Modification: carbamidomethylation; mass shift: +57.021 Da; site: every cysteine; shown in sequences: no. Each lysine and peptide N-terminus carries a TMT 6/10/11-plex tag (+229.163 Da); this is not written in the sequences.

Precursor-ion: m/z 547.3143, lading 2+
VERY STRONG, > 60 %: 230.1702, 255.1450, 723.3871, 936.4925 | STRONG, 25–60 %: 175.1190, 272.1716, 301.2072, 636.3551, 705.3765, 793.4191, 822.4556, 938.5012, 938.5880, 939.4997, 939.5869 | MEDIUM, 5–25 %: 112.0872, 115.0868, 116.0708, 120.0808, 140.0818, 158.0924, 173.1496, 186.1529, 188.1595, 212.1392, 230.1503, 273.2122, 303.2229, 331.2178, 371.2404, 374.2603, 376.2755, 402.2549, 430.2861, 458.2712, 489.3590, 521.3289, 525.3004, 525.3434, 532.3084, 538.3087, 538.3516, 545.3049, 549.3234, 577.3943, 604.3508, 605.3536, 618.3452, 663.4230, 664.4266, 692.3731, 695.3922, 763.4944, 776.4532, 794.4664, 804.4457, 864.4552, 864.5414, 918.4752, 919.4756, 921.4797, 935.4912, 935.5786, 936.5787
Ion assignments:
112.0872 → imm(R-17)
120.0808 → imm(F)
158.0924 → y1-17
175.1190 → y1
230.1702 → intact tag
255.1450 → y2-17
272.1716 → y2
273.2122 → a1
301.2072 → b1
371.2404 → y3
374.2603 → a2
402.2549 → b2
458.2712 → y4
521.3289 → a3
538.3087 → prec-18^2
545.3049 → y5
549.3234 → b3
618.3452 → b4-18
636.3551 → b4
692.3731 → y6
695.3922 → a5
705.3765 → b5-18
723.3871 → b5
793.4191 → y7
794.4664 → a6
804.4457 → b6-18
822.4556 → b6
Possible sequences:
1) ATFSSVPR - 99%
Modifications: only the fixed ones | Chemical formula: C46[13C]4H81N12[15N]O14 | Theoretical neutral mass: 1092.6130 Da | Error: +0.9 ppm | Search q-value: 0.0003 | From protein: Heparan sulfate proteoglycan 2 (Hspg2, F1LTJ5) | Organism: Rattus norvegicus | Order taken from the database: none

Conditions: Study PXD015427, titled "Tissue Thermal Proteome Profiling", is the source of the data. Sample from Rattus norvegicus. The enzyme used for digestion was trypsin. Acquisition: HCD on Q Exactive.